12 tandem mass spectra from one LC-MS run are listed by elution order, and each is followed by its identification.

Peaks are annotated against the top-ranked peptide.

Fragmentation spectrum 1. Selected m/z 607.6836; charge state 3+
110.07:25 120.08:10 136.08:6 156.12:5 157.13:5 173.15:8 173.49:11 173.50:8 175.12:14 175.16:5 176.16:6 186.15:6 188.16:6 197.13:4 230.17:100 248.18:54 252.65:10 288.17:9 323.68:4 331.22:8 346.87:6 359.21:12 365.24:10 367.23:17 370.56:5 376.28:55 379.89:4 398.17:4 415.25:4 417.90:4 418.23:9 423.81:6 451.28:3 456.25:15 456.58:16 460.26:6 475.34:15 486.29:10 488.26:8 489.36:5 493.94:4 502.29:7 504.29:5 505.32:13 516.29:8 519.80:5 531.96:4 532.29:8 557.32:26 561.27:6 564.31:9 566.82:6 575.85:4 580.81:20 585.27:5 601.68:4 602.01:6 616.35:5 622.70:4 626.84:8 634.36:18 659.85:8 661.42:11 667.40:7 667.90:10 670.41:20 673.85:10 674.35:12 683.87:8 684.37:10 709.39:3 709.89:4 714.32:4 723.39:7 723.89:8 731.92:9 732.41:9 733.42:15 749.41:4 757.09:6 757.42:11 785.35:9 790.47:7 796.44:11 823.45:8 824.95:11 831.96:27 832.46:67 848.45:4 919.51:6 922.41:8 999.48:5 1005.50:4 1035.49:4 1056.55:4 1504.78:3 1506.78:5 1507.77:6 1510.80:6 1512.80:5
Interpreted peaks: 230.17 cleaved tag | 331.22 y(3)++ | 359.21 b(1) | 376.28 y(1) | 460.26 y(5)++ | 475.34 y(2) | 488.26 b(2) | 516.29 b(5)++ | 580.81 b(6)++ | 601.68 precursor-H2O+++ | 602.01 precursor-H2O+++ iso1 | 661.42 y(3) | 667.40 y(7)++ | 667.90 y(7)++ iso1 | 673.85 b(7)++ | 674.35 b(7)++ iso1 | 723.39 b(8)++ | 723.89 b(8)++ iso1 | 731.92 y(8)++ | 790.47 y(4) | 919.51 y(5)
Call: [TMT6plex]-EEGK[TMT6plex]EEWVK[TMT6plex] 99%
Explained intensity: 31%; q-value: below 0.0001

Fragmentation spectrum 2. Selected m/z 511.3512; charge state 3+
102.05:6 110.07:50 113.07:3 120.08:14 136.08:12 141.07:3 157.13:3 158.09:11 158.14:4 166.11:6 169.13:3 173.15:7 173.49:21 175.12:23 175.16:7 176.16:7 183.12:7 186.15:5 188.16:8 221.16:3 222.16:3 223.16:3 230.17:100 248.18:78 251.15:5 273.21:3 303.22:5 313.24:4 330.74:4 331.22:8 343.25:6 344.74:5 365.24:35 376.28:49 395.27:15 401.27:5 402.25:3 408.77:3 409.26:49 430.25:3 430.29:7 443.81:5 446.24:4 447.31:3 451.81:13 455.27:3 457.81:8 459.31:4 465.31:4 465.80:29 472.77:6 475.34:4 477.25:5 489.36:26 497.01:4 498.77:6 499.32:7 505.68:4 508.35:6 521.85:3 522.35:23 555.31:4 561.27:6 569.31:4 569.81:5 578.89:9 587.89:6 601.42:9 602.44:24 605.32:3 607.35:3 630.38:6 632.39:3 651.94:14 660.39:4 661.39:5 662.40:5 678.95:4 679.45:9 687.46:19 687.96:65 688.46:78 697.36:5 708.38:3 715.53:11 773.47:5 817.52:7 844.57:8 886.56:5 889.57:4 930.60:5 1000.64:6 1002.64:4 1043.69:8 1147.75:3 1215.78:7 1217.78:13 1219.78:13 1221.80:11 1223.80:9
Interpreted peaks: 102.05 immonium E | 230.17 cleaved tag | 303.22 a(1) | 331.22 b(1) | 344.74 b(2)++ | 376.28 y(1) | 409.26 b(3)++ | 465.80 b(4)++ | 489.36 y(2) | 505.68 precursor-NH3+++ | 522.35 b(5)++ | 578.89 b(6)++ | 601.42 y(6)++ | 602.44 y(3) | 715.53 y(4) | 817.52 b(3) | 844.57 y(5) | 930.60 b(4) | 1043.69 b(5)
Call: [TMT6plex]-TK[TMT6plex]EILLK[TMT6plex] 98%
Explained intensity: 32%; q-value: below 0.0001

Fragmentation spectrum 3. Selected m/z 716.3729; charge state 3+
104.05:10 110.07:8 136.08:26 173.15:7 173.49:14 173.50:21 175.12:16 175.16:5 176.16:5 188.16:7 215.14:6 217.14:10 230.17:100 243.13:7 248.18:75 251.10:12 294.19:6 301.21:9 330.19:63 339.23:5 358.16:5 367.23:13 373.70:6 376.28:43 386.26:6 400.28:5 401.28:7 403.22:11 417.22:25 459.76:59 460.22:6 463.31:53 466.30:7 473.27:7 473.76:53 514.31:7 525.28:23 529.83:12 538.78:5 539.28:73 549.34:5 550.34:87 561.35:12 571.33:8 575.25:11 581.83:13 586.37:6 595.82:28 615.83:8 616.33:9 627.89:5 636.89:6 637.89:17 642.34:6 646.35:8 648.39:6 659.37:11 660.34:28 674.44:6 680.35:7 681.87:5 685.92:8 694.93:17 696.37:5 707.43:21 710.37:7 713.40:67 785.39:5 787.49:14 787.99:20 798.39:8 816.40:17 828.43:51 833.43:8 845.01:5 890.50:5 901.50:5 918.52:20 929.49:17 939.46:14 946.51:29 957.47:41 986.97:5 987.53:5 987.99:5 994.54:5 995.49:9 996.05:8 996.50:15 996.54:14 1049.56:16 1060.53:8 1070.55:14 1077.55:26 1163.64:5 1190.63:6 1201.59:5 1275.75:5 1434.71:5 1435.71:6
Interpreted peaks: 104.05 immonium M | 136.08 immonium Y | 215.14 int. LE-CO | 230.17 cleaved tag | 243.13 int. LE | 251.10 int. YS | 330.19 b(4)++ | 358.16 int. LED | 373.70 b(5)++ | 376.28 y(1) | 417.22 b(6)++ | 463.31 y(2) | 473.76 b(7)++ | 539.28 b(8)++ | 550.34 y(3) | 595.82 b(9)++ | 642.34 b(4)-NH3 | 659.37 b(4) | 660.34 b(10)++ | 696.37 y(4)-NH3 | 710.37 precursor-H2O+++ | 713.40 y(4) | 816.40 b(6)-NH3 | 828.43 y(5) | 833.43 b(6) | 918.52 a(7) | 929.49 b(7)-NH3 | 939.46 y(6)-H2O | 946.51 b(7) | 957.47 y(6) | 1049.56 a(8) | 1060.53 b(8)-NH3 | 1070.55 y(7) | 1077.55 b(8) | 1190.63 b(9) | 1201.59 y(8) | 1434.71 b(11) | 1435.71 b(11) iso1
Call: [TMT6plex]-GRTDSSLMLEDYSSK[TMT6plex] 99%
Explained intensity: 60%; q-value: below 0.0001

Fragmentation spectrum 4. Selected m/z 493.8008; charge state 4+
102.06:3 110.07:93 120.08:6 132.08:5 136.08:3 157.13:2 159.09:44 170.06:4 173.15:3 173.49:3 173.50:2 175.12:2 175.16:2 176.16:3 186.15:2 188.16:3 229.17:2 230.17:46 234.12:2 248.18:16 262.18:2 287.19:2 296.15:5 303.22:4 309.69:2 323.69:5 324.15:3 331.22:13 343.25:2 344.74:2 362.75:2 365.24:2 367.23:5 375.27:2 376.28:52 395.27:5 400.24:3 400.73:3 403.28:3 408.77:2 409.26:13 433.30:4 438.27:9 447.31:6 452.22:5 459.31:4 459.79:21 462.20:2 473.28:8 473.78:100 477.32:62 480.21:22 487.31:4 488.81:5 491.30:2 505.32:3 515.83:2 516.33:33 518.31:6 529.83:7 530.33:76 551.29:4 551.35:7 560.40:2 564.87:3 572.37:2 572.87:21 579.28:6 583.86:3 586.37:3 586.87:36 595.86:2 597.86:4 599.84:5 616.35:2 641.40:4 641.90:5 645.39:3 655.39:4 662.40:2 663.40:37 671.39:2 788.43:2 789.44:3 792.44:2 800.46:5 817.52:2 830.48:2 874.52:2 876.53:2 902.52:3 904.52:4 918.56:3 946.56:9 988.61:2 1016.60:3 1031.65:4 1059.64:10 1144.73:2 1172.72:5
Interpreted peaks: 102.06 immonium E | 110.07 immonium H | 159.09 immonium W | 230.17 cleaved tag | 296.15 int. HW-CO | 303.22 a(1) | 323.69 y(3)-NH3++ | 324.15 int. HW | 331.22 b(1) | 344.74 b(2)++ | 376.28 y(1) | 400.73 y(4)++ | 409.26 b(3)++ | 459.31 y(2)-H2O | 473.78 b(4)++ | 477.32 y(2) | 487.31 int. K[TMT6plex]E | 530.33 b(5)++ | 586.87 b(6)++ | 616.35 int. K[TMT6plex]EE | 645.39 y(3)-H2O | 655.39 b(7)++ | 663.40 y(3) | 800.46 y(4) | 817.52 b(3) | 918.56 a(4) | 946.56 b(4) | 1031.65 a(5) | 1059.64 b(5) | 1144.73 a(6) | 1172.72 b(6)
Call: [TMT6plex]-TK[TMT6plex]EELLHWTK[TMT6plex] 99%
Explained intensity: 67%; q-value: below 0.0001

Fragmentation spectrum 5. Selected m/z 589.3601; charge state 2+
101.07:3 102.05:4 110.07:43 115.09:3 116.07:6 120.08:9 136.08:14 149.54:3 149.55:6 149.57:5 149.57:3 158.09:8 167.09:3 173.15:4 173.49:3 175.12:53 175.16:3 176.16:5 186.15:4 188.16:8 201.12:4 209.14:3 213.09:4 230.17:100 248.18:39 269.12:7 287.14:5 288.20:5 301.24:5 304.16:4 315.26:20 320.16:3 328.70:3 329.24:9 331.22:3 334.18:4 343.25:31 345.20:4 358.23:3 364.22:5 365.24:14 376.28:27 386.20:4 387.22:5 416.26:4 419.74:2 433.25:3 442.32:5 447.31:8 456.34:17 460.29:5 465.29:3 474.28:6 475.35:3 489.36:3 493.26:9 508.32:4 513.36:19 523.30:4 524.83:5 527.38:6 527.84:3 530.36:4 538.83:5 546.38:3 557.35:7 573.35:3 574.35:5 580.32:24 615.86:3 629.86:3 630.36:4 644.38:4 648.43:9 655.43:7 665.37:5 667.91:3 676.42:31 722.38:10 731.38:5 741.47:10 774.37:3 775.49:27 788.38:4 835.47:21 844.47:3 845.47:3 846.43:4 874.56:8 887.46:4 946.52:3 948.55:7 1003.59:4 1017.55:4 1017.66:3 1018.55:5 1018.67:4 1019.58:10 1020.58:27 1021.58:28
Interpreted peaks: 102.05 immonium E | 136.08 immonium Y | 158.09 y(1)-NH3 | 175.12 y(1) | 230.17 cleaved tag | 287.14 y(2)-NH3 | 304.16 y(2) | 315.26 a(1) | 320.16 int. GYV | 334.18 int. IGY | 343.25 b(1) | 386.20 y(3)-NH3 | 433.25 int. IGYV | 456.34 b(2) | 513.36 b(3) | 648.43 a(4) | 676.42 b(4) | 722.38 y(6) | 775.49 b(5) | 835.47 y(7) | 874.56 b(6) | 1003.59 b(7)
Call: [TMT6plex]-IIGYVVER 99%
Explained intensity: 43%; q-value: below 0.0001

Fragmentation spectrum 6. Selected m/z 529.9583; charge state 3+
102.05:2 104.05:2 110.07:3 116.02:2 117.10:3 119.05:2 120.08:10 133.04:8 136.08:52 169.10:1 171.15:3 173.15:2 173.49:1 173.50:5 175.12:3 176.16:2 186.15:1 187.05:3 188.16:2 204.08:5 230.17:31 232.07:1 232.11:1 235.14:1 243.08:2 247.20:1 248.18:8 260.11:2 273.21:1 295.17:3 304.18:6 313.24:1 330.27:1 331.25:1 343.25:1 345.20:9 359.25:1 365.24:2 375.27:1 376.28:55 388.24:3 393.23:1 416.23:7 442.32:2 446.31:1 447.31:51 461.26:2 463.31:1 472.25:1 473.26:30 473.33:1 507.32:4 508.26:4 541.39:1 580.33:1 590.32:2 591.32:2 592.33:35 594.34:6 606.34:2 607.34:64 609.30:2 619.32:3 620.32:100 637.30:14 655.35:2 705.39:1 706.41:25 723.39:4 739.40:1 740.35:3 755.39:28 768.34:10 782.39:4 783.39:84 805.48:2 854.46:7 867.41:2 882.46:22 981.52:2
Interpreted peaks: 120.08 immonium F | 133.04 immonium C(cam) | 136.08 immonium Y | 204.08 int. C[Carbamidomethyl]A-CO | 230.17 cleaved tag | 232.07 int. C[Carbamidomethyl]A | 232.11 int. VC[Carbamidomethyl]-CO | 260.11 int. VC[Carbamidomethyl] | 304.18 y(3)++ | 345.20 b(1) | 359.25 y(1)-NH3 | 376.28 y(1) | 388.24 a(2) | 416.23 b(2) | 447.31 y(2) | 473.26 b(3) | 590.32 y(3)-NH3 | 592.33 a(4) | 607.34 y(3) | 620.32 b(4) | 706.41 y(4) | 755.39 a(5) | 783.39 b(5) | 805.48 y(5) | 854.46 a(6) | 882.46 b(6) | 981.52 b(7)
Call: [TMT6plex]-DAGFYVVC[Carbamidomethyl]AK[TMT6plex] 99%
Explained intensity: 82%; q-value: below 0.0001

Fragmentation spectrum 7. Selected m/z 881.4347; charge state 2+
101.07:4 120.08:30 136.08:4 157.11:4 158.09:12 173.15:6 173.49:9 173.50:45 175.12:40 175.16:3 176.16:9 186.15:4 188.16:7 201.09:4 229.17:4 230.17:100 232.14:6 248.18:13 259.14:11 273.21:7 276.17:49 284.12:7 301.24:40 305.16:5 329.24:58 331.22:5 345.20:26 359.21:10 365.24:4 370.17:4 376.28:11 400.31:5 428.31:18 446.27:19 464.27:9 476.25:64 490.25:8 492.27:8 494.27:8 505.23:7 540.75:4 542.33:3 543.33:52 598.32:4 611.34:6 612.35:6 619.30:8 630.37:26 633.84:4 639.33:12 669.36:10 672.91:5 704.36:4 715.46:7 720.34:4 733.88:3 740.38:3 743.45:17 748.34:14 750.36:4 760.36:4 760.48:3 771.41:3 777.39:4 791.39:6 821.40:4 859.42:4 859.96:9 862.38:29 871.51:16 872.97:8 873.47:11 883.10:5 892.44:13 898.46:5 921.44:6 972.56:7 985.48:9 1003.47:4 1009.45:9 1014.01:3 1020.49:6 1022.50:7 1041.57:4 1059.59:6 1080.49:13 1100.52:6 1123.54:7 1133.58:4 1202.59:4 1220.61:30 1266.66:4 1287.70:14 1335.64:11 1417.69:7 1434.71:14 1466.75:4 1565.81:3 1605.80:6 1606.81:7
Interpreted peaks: 120.08 immonium F | 157.11 y(1)-H2O | 158.09 y(1)-NH3 | 175.12 y(1) | 230.17 cleaved tag | 305.16 y(2)-NH3 | 345.20 b(1) | 464.27 a(2) | 492.27 b(2) | 494.27 y(4) | 611.34 a(3) | 639.33 b(3) | 740.38 b(4) | 760.36 y(7)-NH3 | 777.39 y(7) | 898.46 b(6) | 921.44 y(9) | 985.48 b(7) | 1022.50 y(10) | 1123.54 y(11) | 1417.69 y(13)
Call: [TMT6plex]-DFFTTGSPGETAFR 99%
Explained intensity: 26%; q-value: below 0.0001
Likely co-fragmented peptide: [TMT6plex]-VVDSLQTSLDAETR [z=2] - 276.17 y(2) | 428.31 b(2) | 476.25 y(4) | 543.33 b(3) | 630.37 b(4) | 704.36 y(6) | 743.45 b(5) | 791.39 y(7) | 871.51 b(6) | 892.44 y(8) | 972.56 b(7) | 1020.49 y(9) | 1059.59 b(8) | 1133.58 y(10) | 1220.61 y(11) | 1287.70 b(10) | 1335.64 y(12) | 1434.71 y(13)

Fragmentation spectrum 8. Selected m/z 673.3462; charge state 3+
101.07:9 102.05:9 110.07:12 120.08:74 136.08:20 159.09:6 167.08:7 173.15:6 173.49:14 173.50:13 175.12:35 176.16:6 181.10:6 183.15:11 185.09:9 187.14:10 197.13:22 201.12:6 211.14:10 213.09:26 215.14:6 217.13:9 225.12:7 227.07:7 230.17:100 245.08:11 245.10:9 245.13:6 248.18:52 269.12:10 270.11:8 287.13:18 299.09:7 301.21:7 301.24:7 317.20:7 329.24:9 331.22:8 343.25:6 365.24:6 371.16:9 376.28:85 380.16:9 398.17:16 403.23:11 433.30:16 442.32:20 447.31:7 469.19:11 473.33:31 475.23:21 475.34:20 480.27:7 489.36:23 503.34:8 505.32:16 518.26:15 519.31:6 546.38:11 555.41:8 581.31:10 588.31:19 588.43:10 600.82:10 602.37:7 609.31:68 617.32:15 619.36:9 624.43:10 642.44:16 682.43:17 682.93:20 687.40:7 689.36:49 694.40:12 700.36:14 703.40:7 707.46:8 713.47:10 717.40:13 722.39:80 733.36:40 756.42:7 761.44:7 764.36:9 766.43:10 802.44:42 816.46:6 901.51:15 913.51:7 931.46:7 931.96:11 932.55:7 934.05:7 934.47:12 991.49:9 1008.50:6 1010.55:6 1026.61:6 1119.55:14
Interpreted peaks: 101.07 immonium Q | 102.05 immonium E | 120.08 immonium F | 230.17 cleaved tag | 331.22 b(1) | 376.28 y(1) | 505.32 y(2) | 619.36 y(3) | 733.36 b(5) | 766.43 y(4) | 1010.55 y(6)
Call: [TMT6plex]-TTADDFQPFFNEK[TMT6plex] 99%
Explained intensity: 23%; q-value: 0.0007

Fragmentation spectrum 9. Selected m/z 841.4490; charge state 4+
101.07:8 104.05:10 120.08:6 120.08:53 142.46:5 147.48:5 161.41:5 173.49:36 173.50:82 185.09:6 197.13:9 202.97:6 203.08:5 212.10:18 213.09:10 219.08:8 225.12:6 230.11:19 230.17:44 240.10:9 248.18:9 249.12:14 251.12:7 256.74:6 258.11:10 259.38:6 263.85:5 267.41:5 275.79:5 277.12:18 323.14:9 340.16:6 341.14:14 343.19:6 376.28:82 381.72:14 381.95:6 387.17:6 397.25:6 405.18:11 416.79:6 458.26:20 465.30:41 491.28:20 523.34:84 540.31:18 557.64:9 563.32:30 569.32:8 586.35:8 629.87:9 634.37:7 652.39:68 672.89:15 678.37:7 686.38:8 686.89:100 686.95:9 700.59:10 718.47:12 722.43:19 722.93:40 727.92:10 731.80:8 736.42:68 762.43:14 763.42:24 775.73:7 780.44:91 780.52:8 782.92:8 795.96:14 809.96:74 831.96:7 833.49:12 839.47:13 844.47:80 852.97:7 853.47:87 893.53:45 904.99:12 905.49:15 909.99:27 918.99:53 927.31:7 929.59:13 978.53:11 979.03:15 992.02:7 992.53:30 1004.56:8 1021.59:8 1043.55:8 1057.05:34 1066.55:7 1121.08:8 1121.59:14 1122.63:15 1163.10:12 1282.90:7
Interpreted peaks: 101.07 immonium Q | 104.05 immonium M | 120.08 immonium F | 212.10 int. QT-H2O | 219.08 int. SM | 230.11 int. QT | 230.17 cleaved tag | 240.10 int. EQ-H2O | 249.12 int. FE-CO | 258.11 int. EQ | 277.12 int. FE | 343.19 int. TQI | 376.28 y(1) | 381.72 y(4)-H2O++ | 387.17 int. FEQ-H2O | 405.18 int. FEQ | 458.26 b(9)+++ | 465.30 b(4)++ | 491.28 b(10)+++ | 523.34 y(2) | 540.31 b(11)+++ | 569.32 b(12)+++ | 586.35 b(7)++ | 629.87 b(8)++ | 652.39 y(3) | 678.37 b(9)-NH3++ | 686.89 b(9)++ | 736.42 b(10)++ | 762.43 y(4)-H2O | 763.42 y(4)-NH3 | 780.44 y(4) | 809.96 b(11)++ | 844.47 b(12)-H2O++ | 853.47 b(12)++ | 893.53 y(5) | 909.99 b(13)-H2O++ | 918.99 b(13)++ | 929.59 b(4) | 992.53 b(14)++ | 1004.56 y(6)-NH3 | 1021.59 y(6) | 1057.05 b(15)++ | 1121.08 b(16)++ | 1121.59 b(16)++ iso1 | 1122.63 y(7)
Call: [TMT6plex]-K[TMT6plex]RADGANSNVFSMFEQTQIQEFK[TMT6plex] 99%
Explained intensity: 69%; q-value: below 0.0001; Protein match: MYL2 (MYL2, Q8MHY0); Position in protein: 8-30

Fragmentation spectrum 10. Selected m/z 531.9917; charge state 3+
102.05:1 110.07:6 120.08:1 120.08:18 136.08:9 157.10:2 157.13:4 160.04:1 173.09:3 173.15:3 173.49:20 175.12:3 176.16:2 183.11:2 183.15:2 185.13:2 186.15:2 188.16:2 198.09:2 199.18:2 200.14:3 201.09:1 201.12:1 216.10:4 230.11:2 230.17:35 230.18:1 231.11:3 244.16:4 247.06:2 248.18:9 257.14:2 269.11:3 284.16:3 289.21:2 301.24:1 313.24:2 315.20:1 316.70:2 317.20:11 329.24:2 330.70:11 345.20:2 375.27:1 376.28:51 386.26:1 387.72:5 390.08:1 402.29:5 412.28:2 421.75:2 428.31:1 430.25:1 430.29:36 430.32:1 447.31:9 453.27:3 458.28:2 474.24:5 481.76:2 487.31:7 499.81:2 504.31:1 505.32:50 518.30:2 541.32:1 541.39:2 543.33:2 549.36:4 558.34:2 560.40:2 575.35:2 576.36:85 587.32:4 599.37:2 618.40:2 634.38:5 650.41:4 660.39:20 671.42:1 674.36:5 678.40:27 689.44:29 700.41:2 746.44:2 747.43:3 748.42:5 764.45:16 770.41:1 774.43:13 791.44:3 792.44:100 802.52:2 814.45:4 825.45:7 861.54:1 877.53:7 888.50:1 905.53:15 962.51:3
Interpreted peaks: 102.05 immonium E | 120.08 immonium F | 157.13 int. LA-CO | 173.09 int. AE-CO | 185.13 int. LA | 198.09 int. TN-H2O | 201.09 int. AE | 216.10 int. TN | 230.17 cleaved tag | 244.16 y(2)-H2O++ | 289.21 a(1) | 317.20 b(1) | 376.28 y(1) | 402.29 a(2) | 412.28 b(2)-H2O | 430.29 b(2) | 487.31 y(2)-H2O | 505.32 y(2) | 549.36 a(3) | 558.34 y(3)-H2O | 576.36 y(3) | 650.41 a(4) | 660.39 b(4)-H2O | 671.42 y(4)-H2O | 678.40 b(4) | 689.44 y(4) | 764.45 a(5) | 774.43 b(5)-H2O | 792.44 b(5) | 802.52 y(5) | 877.53 a(6) | 888.50 b(6)-NH3 | 905.53 b(6)
Call: [TMT6plex]-SLFTNILAEK[TMT6plex] 99%
Explained intensity: 73%; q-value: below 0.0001; Protein match: Alpha-2-macroglobulin (A2M, A0A8D1N1B1); Position in protein: 72-81

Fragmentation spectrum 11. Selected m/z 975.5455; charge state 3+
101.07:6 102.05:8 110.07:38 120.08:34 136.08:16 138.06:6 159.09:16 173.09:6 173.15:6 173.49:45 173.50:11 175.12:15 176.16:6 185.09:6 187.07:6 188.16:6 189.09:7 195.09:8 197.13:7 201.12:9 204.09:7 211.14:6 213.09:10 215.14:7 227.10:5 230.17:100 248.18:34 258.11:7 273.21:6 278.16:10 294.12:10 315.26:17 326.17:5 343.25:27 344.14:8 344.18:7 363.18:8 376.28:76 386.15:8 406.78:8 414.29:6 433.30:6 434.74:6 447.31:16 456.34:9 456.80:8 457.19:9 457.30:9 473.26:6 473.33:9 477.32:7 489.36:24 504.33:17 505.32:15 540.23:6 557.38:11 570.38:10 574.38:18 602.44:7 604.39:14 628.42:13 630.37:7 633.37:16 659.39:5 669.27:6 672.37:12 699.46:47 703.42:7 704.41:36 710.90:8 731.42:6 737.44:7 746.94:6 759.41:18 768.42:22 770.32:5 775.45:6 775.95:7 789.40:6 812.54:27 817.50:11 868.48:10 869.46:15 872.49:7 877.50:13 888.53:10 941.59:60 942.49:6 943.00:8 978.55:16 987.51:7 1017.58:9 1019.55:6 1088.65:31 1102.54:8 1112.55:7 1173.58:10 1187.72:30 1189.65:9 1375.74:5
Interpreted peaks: 102.05 immonium E | 110.07 immonium H | 120.08 immonium F | 159.09 immonium W | 173.09 int. TA | 187.07 int. EG | 195.09 int. HG | 197.13 int. VP | 215.14 int. LT | 230.17 cleaved tag | 258.11 int. AEG | 315.26 a(1) | 343.25 b(1) | 363.18 int. PAHG | 376.28 y(1) | 447.31 y(2) | 456.34 b(2) | 504.33 y(3) | 557.38 b(3) | 628.42 b(4) | 633.37 y(4) | 699.46 b(5) | 704.41 y(5) | 746.94 b(12)++ | 775.45 b(13)++ | 775.95 b(13)++ iso1 | 812.54 b(6) | 817.50 y(6) | 868.48 b(14)++ | 869.46 y(15)++ | 888.53 y(7) | 941.59 b(7) | 1017.58 y(8) | 1088.65 b(8) | 1187.72 b(9) | 1189.65 y(10) | 1375.74 y(11)
Call: [TMT6plex]-ILTAALEFVPAHGWTAEAIAEGAK[TMT6plex] 99%
Explained intensity: 55%; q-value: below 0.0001

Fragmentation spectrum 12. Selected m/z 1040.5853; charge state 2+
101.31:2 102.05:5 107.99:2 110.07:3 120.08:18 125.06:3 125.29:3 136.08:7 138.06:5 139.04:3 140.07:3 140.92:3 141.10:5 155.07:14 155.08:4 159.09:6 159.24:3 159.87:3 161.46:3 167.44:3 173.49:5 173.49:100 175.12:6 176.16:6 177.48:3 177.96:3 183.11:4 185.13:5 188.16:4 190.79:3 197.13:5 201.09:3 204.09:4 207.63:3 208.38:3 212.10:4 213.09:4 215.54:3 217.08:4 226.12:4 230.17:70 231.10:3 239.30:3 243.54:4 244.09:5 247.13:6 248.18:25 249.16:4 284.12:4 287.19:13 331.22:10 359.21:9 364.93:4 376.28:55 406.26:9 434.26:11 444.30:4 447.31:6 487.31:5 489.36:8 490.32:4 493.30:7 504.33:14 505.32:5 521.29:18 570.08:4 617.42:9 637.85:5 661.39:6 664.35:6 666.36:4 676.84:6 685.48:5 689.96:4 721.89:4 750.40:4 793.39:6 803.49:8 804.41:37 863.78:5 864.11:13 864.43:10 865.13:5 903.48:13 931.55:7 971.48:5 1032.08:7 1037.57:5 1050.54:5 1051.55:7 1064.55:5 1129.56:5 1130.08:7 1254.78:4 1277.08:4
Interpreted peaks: 120.08 immonium F | 159.09 immonium W | 230.17 cleaved tag | 284.12 int. PAD | 287.19 b(1) | 376.28 y(1) | 406.26 a(2) | 434.26 b(2) | 487.31 y(2)-NH3 | 493.30 a(3) | 504.33 y(2) | 521.29 b(3) | 617.42 y(3) | 803.49 y(4) | 804.41 b(6) | 903.48 b(7) | 931.55 y(5) | 1032.08 precursor-NH3++ | 1050.54 b(8)
Call: [TMT6plex]-GFSPADVFVQWLQK[TMT6plex] 99%
Explained intensity: 40%; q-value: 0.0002

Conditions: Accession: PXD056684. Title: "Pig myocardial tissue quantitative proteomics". Origin (species): Sus scrofa domesticus. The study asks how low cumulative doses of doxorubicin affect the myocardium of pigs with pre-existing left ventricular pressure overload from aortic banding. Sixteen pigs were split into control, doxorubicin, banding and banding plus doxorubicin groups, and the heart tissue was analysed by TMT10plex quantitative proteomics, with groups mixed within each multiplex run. Digest: trypsin. Run on Orbitrap Fusion, fragmented with HCD.